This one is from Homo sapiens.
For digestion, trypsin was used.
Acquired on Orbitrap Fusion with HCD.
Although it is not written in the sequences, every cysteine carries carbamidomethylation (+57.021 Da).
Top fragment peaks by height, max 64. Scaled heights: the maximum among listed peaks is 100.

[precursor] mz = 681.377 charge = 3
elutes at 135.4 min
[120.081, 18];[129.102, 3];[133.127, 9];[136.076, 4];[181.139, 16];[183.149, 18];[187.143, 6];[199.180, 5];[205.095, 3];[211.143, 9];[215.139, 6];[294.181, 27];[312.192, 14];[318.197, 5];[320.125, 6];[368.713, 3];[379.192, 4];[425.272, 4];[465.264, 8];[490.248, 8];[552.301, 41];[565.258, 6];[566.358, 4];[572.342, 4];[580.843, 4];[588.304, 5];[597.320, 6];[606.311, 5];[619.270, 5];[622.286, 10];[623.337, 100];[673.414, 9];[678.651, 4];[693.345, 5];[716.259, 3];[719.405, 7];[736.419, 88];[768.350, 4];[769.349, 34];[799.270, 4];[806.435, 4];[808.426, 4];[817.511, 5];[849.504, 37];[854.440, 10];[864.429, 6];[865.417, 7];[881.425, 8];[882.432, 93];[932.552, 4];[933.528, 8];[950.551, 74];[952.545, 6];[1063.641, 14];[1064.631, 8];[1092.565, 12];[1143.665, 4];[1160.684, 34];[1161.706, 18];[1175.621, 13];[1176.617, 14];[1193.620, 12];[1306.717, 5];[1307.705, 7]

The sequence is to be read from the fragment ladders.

With m/z 681.377 and charge 3+, the precursor has a neutral mass of 2041.109 Da.

Reading from the C-terminal end, the y series starts at water plus a proton (19.018):
y1 181.139: +162.121 = R(+6.02)
y2 318.197: +137.058 = H
y3 465.264: +147.067 = F
y4 552.301: +87.037 = S
y5 623.337: +71.036 = A
y6 736.419: +113.082 = L/I
y7 849.504: +113.085 = L/I
y8 950.551: +101.047 = T
y9 1063.641: +113.090 = L/I
y10 1160.684: +97.043 = P
Subtract the last y ion from the whole peptide (MH+): 881.43 = unidentified residues

For the b series, read from the N-terminus and start from a proton (1.007):
b 379.192: +378.185 = unidentified residues
b 565.258: +186.066 = possibly W, or A + D, or E + G (order not shown)
b 622.286: +57.028 = G
b 769.349: +147.063 = F
b 882.432: +113.083 = L/I
b 1092.565: +210.133 = possibly L/I + P (order not shown)
b 1193.620: +101.055 = T
b 1306.717: +113.097 = L/I

That gives [gap 378.185][gap 186.066]GFLPLTLLASFHR(+6.02); these steps do not settle the rest. L is written for L/I.

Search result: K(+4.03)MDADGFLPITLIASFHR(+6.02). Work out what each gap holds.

378.185 Da is K(+4.03)MD, whose residues add up to 378.187.
186.066 Da is AD, whose residues add up to 186.064.
The peptide's calculated mass is 2041.106 Da.

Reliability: near certain, 99%
Annotation: y5 at 623.34; b8 at 882.43; y6 at 736.42; y8 at 950.55; y4 at 552.30; y7 at 849.50; b7 at 769.35; y10 at 1160.68; internal PIT-H2O at 294.18; internal LP-CO at 183.15; imm. F at 120.08; y1 at 181.14; internal PIT at 312.19; y9 at 1063.64; b11-H2O iso1 at 1176.62; b11-H2O at 1175.62; b10 at 1092.57; b11 at 1193.62; b16-NH3(2+) at 854.44; b6 at 622.29; internal LP at 211.14; y8-NH3 at 933.53; b9(2+) at 490.25; y3 at 465.26; y6-NH3 at 719.41; b8-NH3 at 865.42; b8-H2O at 864.43; b11(2+) at 597.32; internal IT at 215.14; b5 at 565.26; internal IT-CO at 187.14; internal DGF at 320.13; b12 at 1306.72; y5-NH3 at 606.31; y2 at 318.20; b11-H2O(2+) at 588.30; y10(2+) at 580.84; internal LPIT at 425.27; y8-H2O at 932.55; y10-NH3 at 1143.67; y10-NH3(2+) at 572.34; b3 at 379.19; internal GF at 205.10; y6(2+) at 368.71